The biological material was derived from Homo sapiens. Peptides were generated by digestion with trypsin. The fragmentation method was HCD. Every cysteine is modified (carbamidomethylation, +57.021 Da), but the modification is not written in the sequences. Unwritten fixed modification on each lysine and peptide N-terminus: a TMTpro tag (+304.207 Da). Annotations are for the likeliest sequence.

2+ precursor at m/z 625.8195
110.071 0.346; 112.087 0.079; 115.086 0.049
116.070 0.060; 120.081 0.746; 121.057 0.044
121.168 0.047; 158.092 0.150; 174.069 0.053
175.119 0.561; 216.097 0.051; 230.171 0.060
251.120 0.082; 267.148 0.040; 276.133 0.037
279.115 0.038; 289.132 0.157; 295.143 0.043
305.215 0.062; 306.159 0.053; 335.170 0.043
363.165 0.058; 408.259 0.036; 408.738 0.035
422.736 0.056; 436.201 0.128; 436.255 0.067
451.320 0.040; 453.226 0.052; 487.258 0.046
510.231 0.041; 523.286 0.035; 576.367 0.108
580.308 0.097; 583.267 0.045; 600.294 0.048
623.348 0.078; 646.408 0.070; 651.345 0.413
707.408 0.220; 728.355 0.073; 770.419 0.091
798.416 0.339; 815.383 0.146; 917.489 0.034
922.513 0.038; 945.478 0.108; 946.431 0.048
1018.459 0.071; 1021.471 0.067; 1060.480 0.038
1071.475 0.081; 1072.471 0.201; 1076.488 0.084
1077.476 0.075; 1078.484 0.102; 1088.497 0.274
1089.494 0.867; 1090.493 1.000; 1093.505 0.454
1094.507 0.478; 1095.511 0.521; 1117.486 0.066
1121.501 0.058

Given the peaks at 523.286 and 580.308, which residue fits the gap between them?
Measured gap 57.022 versus residue mass 57.021: a match to glycine (G).

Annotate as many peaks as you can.
y1 +R at 175.119; y2 +M at 306.159; y3 +F at 453.226; y4 +F at 600.294; y6 +GA at 728.355; y7 +S at 815.383; b1 +M at 436.255; b2 +S at 523.286; b3 +G at 580.308; b4 +A at 651.345; b5 +F at 798.416; b6 +F at 945.478; y1-NH3 at 158.092; y2-NH3 at 289.132; y3-NH3 at 436.201; y4-NH3 at 583.267; a1 at 408.259; a4 at 623.348; a5 at 770.419; a6 at 917.489; SGA internal at 216.097; GAF internal at 276.133; SGAF internal at 363.165; R-NH3 immonium at 112.087; F immonium at 120.081; tag ion at 305.215

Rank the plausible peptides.
MSGAFFMR
Reliability: 99%